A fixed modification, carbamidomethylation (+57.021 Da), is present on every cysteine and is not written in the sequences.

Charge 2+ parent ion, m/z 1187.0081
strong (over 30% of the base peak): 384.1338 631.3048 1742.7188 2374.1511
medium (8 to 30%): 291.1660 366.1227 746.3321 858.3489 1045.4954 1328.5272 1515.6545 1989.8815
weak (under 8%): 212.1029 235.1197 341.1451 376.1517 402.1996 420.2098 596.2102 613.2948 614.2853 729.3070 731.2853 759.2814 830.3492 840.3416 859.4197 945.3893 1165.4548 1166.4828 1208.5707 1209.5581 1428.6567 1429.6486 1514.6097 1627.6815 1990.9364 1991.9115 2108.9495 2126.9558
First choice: MDHPDYVSGYYWIDPNEGSK, probability 0.99
Mods: none
Monoisotopic mass: 2372.0056 Da
Matched intensity: 77%
Backbone bonds with an ion: 13 of 19
Source protein: Uncharacterized protein (NEMVEDRAFT_v1g204742, A7S046)
Marked peaks:
212.1029,int PN
235.1197,int HP
291.1660,y3
341.1451,int PNE
366.1227,b3-18
376.1517,int PDY
384.1338,b3
402.1996,y4-18
420.2098,y4
596.2102,b5
613.2948,y6-18
614.2853,y6-17
631.3048,y6
729.3070,y7-17
731.2853,a6
746.3321,y7
759.2814,b6
830.3492,a7
840.3416,b7-18
858.3489,b7
859.4197,y8
945.3893,b8
1045.4954,y9
1165.4548,b10
1208.5707,y10
1328.5272,b11
1428.6567,y12
1429.6486,y12 isotope
1514.6097,b12
1515.6545,y13
1627.6815,b13
1742.7188,b14
1989.8815,y17
2108.9495,y18-18
2126.9558,y18

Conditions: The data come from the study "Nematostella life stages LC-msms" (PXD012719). Sample organism: Nematostella vectensis. Proteins were subjected to digestion with trypsin. Acquisition was done on Q Exactive. Fragment m/z values are singly charged equivalents where a charge could be assigned, and as recorded otherwise.